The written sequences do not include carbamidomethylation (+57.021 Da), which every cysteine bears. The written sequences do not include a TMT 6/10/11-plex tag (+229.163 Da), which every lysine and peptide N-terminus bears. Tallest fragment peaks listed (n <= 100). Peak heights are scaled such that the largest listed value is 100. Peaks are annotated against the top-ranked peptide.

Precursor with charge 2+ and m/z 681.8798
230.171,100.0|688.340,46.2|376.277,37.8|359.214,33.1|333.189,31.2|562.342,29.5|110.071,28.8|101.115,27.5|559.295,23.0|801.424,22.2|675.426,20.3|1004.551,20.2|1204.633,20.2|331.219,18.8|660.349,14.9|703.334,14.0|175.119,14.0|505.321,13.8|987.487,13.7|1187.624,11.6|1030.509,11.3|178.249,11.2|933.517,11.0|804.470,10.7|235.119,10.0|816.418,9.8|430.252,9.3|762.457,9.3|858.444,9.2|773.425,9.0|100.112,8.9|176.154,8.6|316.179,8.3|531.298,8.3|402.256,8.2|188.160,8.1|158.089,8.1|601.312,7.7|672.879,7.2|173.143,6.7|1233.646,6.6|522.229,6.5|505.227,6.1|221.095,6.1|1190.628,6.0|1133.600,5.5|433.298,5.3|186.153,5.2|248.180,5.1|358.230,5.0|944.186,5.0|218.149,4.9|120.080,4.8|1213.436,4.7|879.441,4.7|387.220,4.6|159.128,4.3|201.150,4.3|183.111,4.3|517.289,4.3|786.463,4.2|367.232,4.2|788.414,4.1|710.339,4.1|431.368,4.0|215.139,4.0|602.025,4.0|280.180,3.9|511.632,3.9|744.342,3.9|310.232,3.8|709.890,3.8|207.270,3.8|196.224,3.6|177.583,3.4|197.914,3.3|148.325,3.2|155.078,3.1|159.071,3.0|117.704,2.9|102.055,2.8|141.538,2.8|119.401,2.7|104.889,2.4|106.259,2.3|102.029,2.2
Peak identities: y1 376.277 | y2 505.321 | y3 562.342 | y4 675.426 | y5 804.470 | y6 933.517 | y7 1004.551 | b1 359.214 | b2 430.252 | b3 559.295 | b4 688.340 | b5 801.424 | b6 858.444 | b7 987.487 | y5-H2O 786.463 | a1 331.219 | a2 402.256 | a3 531.298 | a5 773.425 | precursor-H2O++ 672.879 | imm(E) 102.055 | intact tag 230.171
Best hit: Q[Deamidated]AEEIGEK
Probability correct: 99%
Alternatives: none
Mods: deamidation on Q1
Theoretical neutral mass: 1361.7444 Da
Bonds covered: 7 of 7
From protein: Plectin (PLEC, Q15149)
Location: 2546-2553
Measured neutral mass: 1361.745 Da
Stretches of unproven order: none

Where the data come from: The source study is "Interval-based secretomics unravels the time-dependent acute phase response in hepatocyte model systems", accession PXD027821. The sample material stems from Homo sapiens. Recorded for this sample: material: secretome (cell culture supernatant). Proteolysis: trypsin. MS instrument: Q Exactive.